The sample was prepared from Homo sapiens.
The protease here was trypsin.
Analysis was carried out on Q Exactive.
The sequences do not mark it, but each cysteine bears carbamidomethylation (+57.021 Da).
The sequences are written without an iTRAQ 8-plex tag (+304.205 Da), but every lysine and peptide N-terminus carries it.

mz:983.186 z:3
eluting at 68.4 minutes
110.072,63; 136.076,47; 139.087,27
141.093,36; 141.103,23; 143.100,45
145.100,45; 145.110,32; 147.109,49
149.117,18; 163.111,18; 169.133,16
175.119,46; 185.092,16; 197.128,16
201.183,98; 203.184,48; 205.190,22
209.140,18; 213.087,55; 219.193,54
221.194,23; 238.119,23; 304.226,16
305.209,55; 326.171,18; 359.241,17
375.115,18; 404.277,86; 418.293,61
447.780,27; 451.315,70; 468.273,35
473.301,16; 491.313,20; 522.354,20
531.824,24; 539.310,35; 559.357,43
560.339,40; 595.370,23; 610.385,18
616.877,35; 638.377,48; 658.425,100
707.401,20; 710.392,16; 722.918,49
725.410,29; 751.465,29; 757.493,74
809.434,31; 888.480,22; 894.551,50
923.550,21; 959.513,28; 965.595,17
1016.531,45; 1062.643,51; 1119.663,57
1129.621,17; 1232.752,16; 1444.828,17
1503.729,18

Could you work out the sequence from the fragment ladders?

Precursor m/z 983.186, charge 3+, neutral mass 2946.536 Da.

y ions in order from the C-terminus, measured from water plus a proton (19.018):
y1 175.119: +156.101 = R
y3 359.241: +184.122 = a gap (could be A + L/I, in either order)
y5 559.357: +200.116 = a gap (could be L/I + S, or T + V, in either order)
y6 658.425: +99.068 = V
y7 757.493: +99.068 = V
y8 894.551: +137.058 = H
y9 965.595: +71.044 = A
y10 1062.643: +97.048 = P
y11 1119.663: +57.020 = G
y12 1232.752: +113.089 = L/I
y14 1444.828: +212.076 = a gap (could be D + P, in either order)
MH+ - last y ion: 1502.72 = a gap that this step does not resolve

b series | from N-terminus | start H+ (1.007):
b1 404.277: +403.270 = V with the terminal +304.21
b2 491.313: +87.036 = S
b3 638.377: +147.064 = F
b4 725.410: +87.033 = S
b5 888.480: +163.070 = Y
b6 959.513: +71.033 = A
b7 1016.531: +57.018 = G
b8 1129.621: +113.090 = L/I
b 1503.729: +374.108 = a gap that this step does not resolve

What the steps support is VSFSYAGL[374.108 Da][212.076 Da]LGPAHVV[200.116 Da][184.122 Da]R; they leave the rest open. Each L may be isoleucine.

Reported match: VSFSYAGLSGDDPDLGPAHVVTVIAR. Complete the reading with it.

- SGDD: calculated 374.107, observed 374.108
- PD: calculated 212.080, observed 212.076
- TV: calculated 200.116, observed 200.116
- IA: calculated 184.121, observed 184.122
Whole peptide: calculated 2946.539 Da, measured 2946.536.

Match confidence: 0.99
Peak assignments: Imm-H (110.072), Imm-Y (136.076), y1 (175.119), int(DP-CO) (185.092), int(DP) (213.087), int(PDL) (326.171), y3 (359.241), int(SGDD) (375.115), b1 (404.277), y8++ (447.780), b2-H2O (473.301), b2 (491.313), y10++ (531.824), y5 (559.357), y11++ (560.339), a3 (610.385), y12++ (616.877), b3 (638.377), y6 (658.425), b4-H2O (707.401), y14++ (722.918), b4 (725.410), y7 (757.493), b5 (888.480), y8 (894.551), b6 (959.513), y9 (965.595), b7 (1016.531), y10 (1062.643), y11 (1119.663), b8 (1129.621), y12 (1232.752), y14 (1444.828), b12 (1503.729)